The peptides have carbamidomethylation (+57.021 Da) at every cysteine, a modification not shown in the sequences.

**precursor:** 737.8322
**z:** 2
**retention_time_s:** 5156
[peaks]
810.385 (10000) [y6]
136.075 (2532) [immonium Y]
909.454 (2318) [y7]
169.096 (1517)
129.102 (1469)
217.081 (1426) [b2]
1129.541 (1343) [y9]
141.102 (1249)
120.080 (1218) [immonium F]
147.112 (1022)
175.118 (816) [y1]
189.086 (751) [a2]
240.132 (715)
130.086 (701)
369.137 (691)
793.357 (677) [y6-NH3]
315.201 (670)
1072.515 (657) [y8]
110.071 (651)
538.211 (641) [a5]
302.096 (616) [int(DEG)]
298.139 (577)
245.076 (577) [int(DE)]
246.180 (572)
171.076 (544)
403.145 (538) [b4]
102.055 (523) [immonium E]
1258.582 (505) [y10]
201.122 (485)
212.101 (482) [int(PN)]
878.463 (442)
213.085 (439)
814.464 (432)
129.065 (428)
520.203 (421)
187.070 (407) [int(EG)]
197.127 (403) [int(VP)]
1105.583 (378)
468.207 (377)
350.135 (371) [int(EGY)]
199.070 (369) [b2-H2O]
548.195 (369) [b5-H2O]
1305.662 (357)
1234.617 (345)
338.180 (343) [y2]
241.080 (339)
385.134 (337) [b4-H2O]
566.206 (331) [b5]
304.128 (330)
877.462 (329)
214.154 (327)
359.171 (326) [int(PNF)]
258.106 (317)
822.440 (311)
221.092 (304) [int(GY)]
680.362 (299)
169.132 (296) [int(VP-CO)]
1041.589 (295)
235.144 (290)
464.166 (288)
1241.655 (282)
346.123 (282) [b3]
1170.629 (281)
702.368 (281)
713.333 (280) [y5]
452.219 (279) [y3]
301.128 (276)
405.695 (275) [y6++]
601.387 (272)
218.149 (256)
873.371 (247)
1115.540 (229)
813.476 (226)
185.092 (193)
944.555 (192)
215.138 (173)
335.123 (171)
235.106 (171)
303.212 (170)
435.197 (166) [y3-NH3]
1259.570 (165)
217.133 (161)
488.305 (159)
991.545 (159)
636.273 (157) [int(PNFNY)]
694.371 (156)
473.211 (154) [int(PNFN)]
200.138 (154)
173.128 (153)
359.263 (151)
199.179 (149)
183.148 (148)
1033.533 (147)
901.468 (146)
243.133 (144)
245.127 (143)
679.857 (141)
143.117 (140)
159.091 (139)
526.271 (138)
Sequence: TDEGYVPNFNYR
Probability: 99%
Modifications: none
Formula: C66H91N17O22
Calculated monoisotopic mass: 1473.6525 Da
Mass error: -1.8 ppm
Matched intensity: 57%
Bond coverage: 9 of 11
Neutral mass: 1473.650 Da
Order not fixed by the main ion series: T1-D2, N8-F9

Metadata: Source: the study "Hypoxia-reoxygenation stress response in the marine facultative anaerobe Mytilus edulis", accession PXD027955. Source organism: Mytilus edulis. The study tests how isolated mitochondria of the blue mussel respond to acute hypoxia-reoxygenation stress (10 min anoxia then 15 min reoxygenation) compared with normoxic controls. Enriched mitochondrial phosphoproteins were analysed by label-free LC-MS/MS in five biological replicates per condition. Conditions of this sample: material: digestive gland mitochondria; extract: phosphoprotein enrichment; treatment: hypoxia-reoxygenation (10 min anoxia, 15 min reoxygenation). The peptides come from proteins digested with trypsin. Note that the instrument was Q Exactive.